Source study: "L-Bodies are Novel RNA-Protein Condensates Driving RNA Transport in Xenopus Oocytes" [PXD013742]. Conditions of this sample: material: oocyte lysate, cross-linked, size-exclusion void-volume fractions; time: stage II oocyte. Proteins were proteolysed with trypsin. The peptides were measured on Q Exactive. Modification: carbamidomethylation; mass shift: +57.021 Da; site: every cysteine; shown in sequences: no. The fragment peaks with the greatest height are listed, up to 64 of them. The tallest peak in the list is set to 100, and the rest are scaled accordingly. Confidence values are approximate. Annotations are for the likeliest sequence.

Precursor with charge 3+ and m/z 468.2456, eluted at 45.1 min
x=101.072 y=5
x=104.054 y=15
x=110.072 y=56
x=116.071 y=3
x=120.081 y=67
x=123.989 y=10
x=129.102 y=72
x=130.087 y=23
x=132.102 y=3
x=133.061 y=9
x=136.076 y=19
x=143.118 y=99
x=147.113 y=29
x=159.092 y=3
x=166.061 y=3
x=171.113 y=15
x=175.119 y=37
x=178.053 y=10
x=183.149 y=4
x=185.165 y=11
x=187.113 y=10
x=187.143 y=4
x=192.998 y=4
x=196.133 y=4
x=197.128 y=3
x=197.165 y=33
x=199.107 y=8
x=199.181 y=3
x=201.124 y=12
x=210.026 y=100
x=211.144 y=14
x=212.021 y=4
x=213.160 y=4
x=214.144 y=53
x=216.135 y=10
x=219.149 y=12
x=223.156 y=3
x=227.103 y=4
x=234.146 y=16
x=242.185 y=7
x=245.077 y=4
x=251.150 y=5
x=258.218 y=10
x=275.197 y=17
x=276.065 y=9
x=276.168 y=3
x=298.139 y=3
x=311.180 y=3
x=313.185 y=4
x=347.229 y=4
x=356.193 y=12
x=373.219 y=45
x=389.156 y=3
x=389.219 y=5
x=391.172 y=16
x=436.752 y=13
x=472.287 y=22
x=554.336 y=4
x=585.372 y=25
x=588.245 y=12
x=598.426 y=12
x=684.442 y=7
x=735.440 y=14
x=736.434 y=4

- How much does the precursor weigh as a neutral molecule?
  Applying (m/z − 1.00728) × 3 yields 1401.715 Da.

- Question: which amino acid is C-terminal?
  R = arginine.

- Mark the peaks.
  175.119 y1 | 276.168 y2 | 373.219 y3 | 187.113 y3^2 | 472.287 y4 | 585.372 y5 | 684.442 y6 | 276.065 b2 | 588.245 b5 | 356.193 y3-NH3 | 101.072 immonium Q | 104.054 immonium M

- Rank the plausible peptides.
  DCIQAMVIVPTR (0.99)

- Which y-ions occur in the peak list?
  y1, y2, y3, y4, y5 and y6.

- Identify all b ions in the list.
  b2 and b5.